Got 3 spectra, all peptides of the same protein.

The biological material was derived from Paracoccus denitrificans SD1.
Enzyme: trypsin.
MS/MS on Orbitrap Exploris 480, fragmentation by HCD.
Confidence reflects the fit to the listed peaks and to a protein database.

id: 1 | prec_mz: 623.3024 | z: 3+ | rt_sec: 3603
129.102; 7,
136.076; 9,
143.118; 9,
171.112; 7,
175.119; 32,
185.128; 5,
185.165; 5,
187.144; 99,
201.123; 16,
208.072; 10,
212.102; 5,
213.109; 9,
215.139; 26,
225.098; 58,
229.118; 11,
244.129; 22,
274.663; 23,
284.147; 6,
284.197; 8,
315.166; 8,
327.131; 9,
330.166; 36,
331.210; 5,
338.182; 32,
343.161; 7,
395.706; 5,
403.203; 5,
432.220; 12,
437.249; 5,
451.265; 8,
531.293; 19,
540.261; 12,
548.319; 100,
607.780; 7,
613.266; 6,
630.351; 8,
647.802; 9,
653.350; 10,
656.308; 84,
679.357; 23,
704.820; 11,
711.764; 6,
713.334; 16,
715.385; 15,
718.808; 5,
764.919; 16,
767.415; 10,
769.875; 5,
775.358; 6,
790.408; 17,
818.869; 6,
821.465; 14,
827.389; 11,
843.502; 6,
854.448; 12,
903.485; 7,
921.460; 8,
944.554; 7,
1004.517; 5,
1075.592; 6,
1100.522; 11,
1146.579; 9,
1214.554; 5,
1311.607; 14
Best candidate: TLDLNPNDMSHVVAADR
P(correct): 99%
Fragment assignments: 175.119 y1 | 187.144 a2 | 201.123 int LD-CO | 212.102 int NP | 215.139 b2 | 225.098 int SH | 229.118 int LD | 327.131 int PND | 330.166 b3 | 343.161 int DLN | 432.220 y4 | 531.293 y5 | 540.261 b5-NH3 | 607.780 y11 2+ | 630.351 y6 | 647.802 y12-NH3 2+ | 656.308 y12 2+ | 704.820 y13-NH3 2+ | 713.334 y13 2+ | 767.415 y7 | 769.875 y14 2+ | 818.869 y15-NH3 2+ | 827.389 y15 2+ | 854.448 y8 | 1100.522 y10 | 1214.554 y11 | 1311.607 y12
Looks chimeric with: AVMTSGNLAILR, 2+, precursor 623.35. Ions: 171.112 b2 | 403.203 b4 | 843.502 y8 | 944.554 y9 | 1075.592 y10

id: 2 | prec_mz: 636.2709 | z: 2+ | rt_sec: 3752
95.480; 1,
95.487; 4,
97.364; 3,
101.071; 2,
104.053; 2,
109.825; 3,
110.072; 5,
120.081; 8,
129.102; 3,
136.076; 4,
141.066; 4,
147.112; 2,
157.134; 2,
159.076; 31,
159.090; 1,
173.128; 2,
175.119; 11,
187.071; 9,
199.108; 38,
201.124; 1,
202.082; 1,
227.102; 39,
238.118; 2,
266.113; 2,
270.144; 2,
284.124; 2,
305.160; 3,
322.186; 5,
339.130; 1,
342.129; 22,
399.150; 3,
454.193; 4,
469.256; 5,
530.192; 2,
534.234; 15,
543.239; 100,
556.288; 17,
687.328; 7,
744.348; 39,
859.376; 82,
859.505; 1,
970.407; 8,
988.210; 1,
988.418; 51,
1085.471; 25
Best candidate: DAPEDGMSFFR
P(correct): 99%
Fragment assignments: 104.053 immonium M | 120.081 immonium F | 159.076 a2 | 175.119 y1 | 187.071 b2 | 199.108 int PE-CO | 227.102 int PE | 266.113 b3-H2O | 284.124 b3 | 305.160 y2-NH3 | 322.186 y2 | 342.129 int PED | 399.150 int PEDG | 469.256 y3 | 530.192 int PEDGM | 534.234 y9-H2O 2+ | 543.239 y9 2+ | 556.288 y4 | 687.328 y5 | 744.348 y6 | 859.376 y7 | 970.407 y8-H2O | 988.418 y8 | 1085.471 y9

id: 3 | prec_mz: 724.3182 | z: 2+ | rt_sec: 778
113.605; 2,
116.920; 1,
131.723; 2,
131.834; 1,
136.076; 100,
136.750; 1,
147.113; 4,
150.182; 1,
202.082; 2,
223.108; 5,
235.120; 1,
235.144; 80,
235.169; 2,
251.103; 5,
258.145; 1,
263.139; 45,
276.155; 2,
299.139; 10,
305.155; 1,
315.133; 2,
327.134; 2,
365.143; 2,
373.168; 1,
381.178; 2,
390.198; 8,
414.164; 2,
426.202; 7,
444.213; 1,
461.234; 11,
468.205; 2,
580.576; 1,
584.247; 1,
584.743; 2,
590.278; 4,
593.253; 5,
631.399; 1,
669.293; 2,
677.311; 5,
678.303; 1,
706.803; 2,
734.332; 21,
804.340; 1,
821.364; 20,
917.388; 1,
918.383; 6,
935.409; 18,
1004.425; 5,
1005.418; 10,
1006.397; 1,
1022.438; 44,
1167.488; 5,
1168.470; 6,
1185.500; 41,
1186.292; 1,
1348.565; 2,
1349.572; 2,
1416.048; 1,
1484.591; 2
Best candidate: VYYSNSGSEANEK
P(correct): 99%
Fragment assignments: 136.076 immonium Y | 147.113 y1 | 202.082 int SN | 223.108 int YS-CO | 235.144 a2 | 251.103 int YS | 258.145 y2-H2O | 263.139 b2 | 276.155 y2 | 299.139 int YY-CO | 327.134 int YY | 365.143 int YSN | 373.168 y3-NH3 | 390.198 y3 | 414.164 int YYS | 426.202 b3 | 444.213 y4-NH3 | 461.234 y4 | 468.205 y9 2+ | 584.247 y11-H2O 2+ | 584.743 y11-NH3 2+ | 590.278 y5 | 593.253 y11 2+ | 677.311 y6 | 734.332 y7 | 804.340 y8-NH3 | 821.364 y8 | 917.388 y9-H2O | 918.383 y9-NH3 | 935.409 y9 | 1004.425 y10-H2O | 1005.418 y10-NH3 | 1022.438 y10 | 1167.488 y11-H2O | 1168.470 y11-NH3 | 1185.500 y11 | 1348.565 y12 | 1349.572 y12 M+1

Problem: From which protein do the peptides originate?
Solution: Hypotaurine/taurine--pyruvate aminotransferase (hpa/tpa, A1B9Z3).

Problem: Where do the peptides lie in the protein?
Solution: TLDLNPNDMSHVVAADR (2-18), VYYSNSGSEANEK (115-127), DAPEDGMSFFR (311-321).

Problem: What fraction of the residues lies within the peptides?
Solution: Sequence coverage is 9% (41 of 459 residues).